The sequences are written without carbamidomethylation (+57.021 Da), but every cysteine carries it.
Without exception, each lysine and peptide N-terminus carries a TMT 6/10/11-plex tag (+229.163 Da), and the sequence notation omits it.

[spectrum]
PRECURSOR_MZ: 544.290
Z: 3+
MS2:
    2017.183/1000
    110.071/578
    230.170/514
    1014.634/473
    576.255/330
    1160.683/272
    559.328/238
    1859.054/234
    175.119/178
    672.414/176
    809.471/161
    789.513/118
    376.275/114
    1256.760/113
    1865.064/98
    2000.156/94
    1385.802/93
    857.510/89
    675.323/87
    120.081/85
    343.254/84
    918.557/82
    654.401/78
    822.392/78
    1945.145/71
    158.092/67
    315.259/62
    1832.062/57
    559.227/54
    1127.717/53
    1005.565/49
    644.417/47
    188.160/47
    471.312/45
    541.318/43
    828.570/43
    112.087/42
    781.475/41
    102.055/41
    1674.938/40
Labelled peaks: 175.119 = y1 +R | 576.255 = y5 | 675.323 = y6 +V | 822.392 = y7 +F | 559.328 = b3 +ELS | 672.414 = b4 +I | 809.471 = b5 +H | 158.092 = y1-17 | 559.227 = y5-17 | 541.318 = b3-18 | 654.401 = b4-18 | 644.417 = a4 | 781.475 = a5 | 102.055 = immonium E | 110.071 = immonium H | 112.087 = immonium R-17 | 120.081 = immonium F | 230.170 = tag ion
Candidate sequences: {"ELSIHFVPGSCR": "98%"}
Formula: C69[13C]4H116N19[15N]O20S
Calculated monoisotopic mass: 1629.8500 Da
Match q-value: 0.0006
Source protein: Methionine adenosyltransferase 2 subunit beta (MAT2B, Q9NZL9)
Protein positions: 7-18
Species: Homo sapiens
Neutral mass: 1629.848 Da

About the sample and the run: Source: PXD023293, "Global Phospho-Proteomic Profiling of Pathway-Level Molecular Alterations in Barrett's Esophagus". Sample species: Homo sapiens. Sample details: material: esophageal biopsy; multiplexed: Barrett's esophagus, paired adjacent normal and non-Barrett's control biopsies. Digested with trypsin. The mass spectrometer used for acquisition was Q Exactive HF-X. These are deconvoluted peaks, so an ion of higher charge, the precursor included, can appear at its 1+ m/z.